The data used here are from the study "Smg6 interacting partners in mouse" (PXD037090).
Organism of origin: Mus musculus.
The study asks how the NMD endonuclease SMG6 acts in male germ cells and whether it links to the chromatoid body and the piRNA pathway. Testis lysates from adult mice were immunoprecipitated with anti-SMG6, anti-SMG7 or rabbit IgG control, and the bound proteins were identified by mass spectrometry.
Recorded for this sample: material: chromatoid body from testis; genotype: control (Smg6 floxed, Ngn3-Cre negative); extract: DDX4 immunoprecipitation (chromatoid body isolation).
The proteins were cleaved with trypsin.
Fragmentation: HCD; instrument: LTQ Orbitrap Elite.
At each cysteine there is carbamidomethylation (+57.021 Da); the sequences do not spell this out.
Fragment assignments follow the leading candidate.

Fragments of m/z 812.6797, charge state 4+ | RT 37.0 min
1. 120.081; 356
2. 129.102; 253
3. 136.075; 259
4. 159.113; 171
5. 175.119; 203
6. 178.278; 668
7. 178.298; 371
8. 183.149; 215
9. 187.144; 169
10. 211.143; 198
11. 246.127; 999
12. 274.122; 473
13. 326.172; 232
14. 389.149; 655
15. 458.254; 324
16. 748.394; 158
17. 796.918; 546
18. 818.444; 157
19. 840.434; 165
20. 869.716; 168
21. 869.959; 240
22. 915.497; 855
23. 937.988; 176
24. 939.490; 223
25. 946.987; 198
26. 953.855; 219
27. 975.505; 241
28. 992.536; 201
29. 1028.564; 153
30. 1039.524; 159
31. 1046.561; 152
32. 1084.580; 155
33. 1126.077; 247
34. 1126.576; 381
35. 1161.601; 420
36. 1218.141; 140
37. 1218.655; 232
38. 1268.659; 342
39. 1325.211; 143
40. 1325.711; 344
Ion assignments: [(120.08, "immonium F"), (136.08, "immonium Y"), (175.12, "y1+"), (183.15, "PI-CO internal"), (211.14, "PI internal"), (246.13, "a2+"), (274.12, "b2+"), (326.17, "LDP internal"), (389.15, "b3+"), (458.25, "y8++"), (818.44, "y7+"), (915.50, "y8+"), (953.86, "y25+++"), (1126.08, "y19++"), (1126.58, "y19++ iso1"), (1161.60, "y20++"), (1218.14, "y21++"), (1268.66, "y22++"), (1325.21, "y23++"), (1325.71, "y23++ iso1")]
Proposed peptide: CLDPILTIACTLAYRDPFVLPTQASQKR 90%
Mods: only the fixed ones; Monoisotopic mass: 3246.6893 Da; Backbone bonds with an ion: 10 of 27; Organism: Mus musculus; Order taken from the database: C1-L2, P4-I5, C10-L20, T22-K27